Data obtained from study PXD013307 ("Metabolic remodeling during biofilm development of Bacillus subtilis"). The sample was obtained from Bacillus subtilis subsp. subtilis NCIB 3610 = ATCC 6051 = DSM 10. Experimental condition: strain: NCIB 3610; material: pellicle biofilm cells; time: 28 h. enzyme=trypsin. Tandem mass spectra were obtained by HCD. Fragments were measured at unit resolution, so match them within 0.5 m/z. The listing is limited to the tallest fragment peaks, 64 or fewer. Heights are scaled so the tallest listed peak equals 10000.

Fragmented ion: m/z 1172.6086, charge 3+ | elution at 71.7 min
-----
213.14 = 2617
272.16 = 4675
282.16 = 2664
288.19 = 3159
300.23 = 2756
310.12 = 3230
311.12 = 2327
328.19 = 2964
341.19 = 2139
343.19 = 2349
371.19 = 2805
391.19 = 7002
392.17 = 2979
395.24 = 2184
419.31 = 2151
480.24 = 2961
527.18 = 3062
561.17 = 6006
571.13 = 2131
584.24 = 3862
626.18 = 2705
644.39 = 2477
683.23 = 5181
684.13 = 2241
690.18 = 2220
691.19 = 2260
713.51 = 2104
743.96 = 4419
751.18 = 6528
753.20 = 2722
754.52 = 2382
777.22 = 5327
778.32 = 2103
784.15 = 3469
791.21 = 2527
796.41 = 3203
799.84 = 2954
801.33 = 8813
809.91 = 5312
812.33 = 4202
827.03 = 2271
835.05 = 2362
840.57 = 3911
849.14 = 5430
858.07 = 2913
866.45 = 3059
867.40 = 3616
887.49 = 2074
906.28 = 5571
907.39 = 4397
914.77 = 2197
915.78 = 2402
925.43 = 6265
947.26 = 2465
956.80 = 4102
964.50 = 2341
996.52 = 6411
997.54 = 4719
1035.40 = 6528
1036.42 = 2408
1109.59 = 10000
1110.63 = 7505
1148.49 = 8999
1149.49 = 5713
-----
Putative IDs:
#1 VRTLENVLAIYNNPVMVVGDAVIEESEGITDR	confident, 99%
Theoretical neutral mass: 3514.7977 Da
Intensity explained: 44%
Bonds covered: 16 of 31
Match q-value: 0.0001
Protein match: Uncharacterized protein YxbC (yxbC, P46327)
Location: 49-80
Order not shown by the fragments: V1-E5, N6-V7, Y11-P14, V18-V22, G28-I29, T30-R32
Marked peaks:
300.23	b5^2
391.19	y3
561.17	y5
690.18	y6
777.22	y7
778.32	y7 M+1
799.84	b14^2
812.33	b7
849.14	b15^2
906.28	y8
914.77	b16^2
925.43	b8
964.50	b17^2
996.52	b9
997.54	b9 M+1
1035.40	y9
1036.42	y9 M+1
1109.59	b10
1110.63	b10 M+1
1148.49	y10
1149.49	y10 M+1